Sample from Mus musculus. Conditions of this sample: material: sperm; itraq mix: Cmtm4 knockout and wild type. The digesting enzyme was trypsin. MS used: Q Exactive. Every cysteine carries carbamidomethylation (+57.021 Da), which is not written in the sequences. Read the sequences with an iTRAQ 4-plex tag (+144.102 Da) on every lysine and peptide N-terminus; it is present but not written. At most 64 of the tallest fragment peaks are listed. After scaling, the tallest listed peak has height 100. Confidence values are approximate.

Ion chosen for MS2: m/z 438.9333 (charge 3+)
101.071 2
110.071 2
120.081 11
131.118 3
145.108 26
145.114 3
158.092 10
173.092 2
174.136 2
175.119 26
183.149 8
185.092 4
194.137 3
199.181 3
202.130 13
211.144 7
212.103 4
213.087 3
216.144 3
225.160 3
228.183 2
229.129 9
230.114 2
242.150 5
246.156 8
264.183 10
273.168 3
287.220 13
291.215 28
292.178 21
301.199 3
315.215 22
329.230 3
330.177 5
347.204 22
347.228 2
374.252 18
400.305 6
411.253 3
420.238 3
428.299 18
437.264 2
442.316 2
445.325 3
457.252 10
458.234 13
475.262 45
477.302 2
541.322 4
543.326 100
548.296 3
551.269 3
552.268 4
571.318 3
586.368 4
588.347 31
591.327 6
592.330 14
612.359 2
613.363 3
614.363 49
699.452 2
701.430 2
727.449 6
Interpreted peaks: 543.33 b4; 614.36 b5; 475.26 y4; 588.35 y5; 145.11 intact tag; 175.12 y1; 315.22 b2; 347.20 y3; 428.30 b3; 202.13 b1; 287.22 a2; 458.23 y4-NH3; 158.09 y1-NH3; 457.25 y4-H2O; 229.13 y2-NH3; 246.16 y2; 727.45 b6; 400.31 a3; 330.18 y3-NH3; 242.15 LQ internal; 586.37 a5; 212.10 QT-H2O internal; 571.32 y5-NH3; 173.09 TA internal; 701.43 y6; 699.45 a6; 174.14 a1; 230.11 QT internal; 101.07 immonium Q
Potential peptides:
- GILDALLQTAR: very strong
Monoisotopic mass: 1313.7789 Da | Error: -0.6 ppm | Intensity explained: 70% | Backbone bonds with an ion: 10 of 10 | Protein match: Solute carrier family 25 member 35 (Slc25a35, Q5SWT3) | Observed mass: 1313.778 Da | Stretches of unproven order: none